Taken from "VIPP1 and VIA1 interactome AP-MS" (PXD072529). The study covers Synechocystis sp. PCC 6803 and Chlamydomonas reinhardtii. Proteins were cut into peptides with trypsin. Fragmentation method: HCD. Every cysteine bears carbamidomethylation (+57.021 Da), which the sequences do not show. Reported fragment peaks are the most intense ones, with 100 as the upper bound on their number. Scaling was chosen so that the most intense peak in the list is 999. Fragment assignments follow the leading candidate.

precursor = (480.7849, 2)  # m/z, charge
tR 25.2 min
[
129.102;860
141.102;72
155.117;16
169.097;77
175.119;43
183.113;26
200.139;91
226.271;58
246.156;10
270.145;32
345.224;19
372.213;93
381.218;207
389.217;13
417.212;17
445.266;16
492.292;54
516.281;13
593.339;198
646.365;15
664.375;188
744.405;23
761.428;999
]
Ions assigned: 175.119 -> y1 +R | 246.156 -> y2 +A | 345.224 -> y3 +V | 492.292 -> y4 +F | 593.339 -> y5 +T | 664.375 -> y6 +A | 761.428 -> y7 +P | 381.218 -> y7^2 | 445.266 -> y8^2 +K | 200.139 -> b2 +AK | 646.365 -> y6-H2O | 744.405 -> y7-NH3 | 372.213 -> y7-H2O^2 | 183.113 -> b2-NH3 | 141.102 -> int PA-CO | 169.097 -> int PA | 270.145 -> int PAT | 417.212 -> int PATF | 516.281 -> int PATFV
Peptide call: AKPATFVAR
Reliability: 99%
Alternatives: none in contention
PTMs: none
Error: -0.0 ppm
Matched intensity: 70%
Backbone bonds with an ion: 8 of 8
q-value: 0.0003
Order not shown by the fragments: none